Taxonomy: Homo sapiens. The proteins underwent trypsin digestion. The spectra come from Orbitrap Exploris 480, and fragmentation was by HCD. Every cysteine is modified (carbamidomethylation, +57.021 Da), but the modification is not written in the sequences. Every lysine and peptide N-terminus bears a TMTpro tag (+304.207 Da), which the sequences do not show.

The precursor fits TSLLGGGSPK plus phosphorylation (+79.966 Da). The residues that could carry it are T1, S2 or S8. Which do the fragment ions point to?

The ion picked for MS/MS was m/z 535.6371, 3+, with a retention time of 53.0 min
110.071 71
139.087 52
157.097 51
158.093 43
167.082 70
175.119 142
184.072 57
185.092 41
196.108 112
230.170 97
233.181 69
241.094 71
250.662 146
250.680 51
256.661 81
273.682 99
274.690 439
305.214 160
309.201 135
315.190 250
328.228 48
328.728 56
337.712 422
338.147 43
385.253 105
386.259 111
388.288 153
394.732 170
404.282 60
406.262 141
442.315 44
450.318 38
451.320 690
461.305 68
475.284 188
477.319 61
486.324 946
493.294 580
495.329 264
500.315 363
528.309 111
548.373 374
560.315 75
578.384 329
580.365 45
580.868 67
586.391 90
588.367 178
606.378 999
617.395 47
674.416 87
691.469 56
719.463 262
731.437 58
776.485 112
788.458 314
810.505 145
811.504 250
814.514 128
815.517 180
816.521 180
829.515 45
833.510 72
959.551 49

It is S8, and not S2, that fits b2 at 493.294, b3 at 606.378 and b4 at 719.463. Supporting ion data: b2 at 493.294, b3 at 606.378 and b4 at 719.463. Fit: S8, not T1. The answer is S8, corresponding to TSLLGGGS[Phospho]PK.

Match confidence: 99%
Fragment matches: 451.320: y1, 548.373: y2, 274.690: y2^2, 406.262: b1, 493.294: b2, 606.378: b3, 719.463: b4, 776.485: b5, 833.510: b6, 617.395: y3-H3PO4, 309.201: y3-H3PO4^2, 674.416: y4-H3PO4, 337.712: y4-H3PO4^2, 731.437: y5-H3PO4, 788.458: y6-H3PO4, 394.732: y6-H3PO4^2, 475.284: b2-H2O, 588.367: b3-H2O, 959.551: b8-H3PO4, 578.384: a3, 691.469: a4, 305.214: whole tag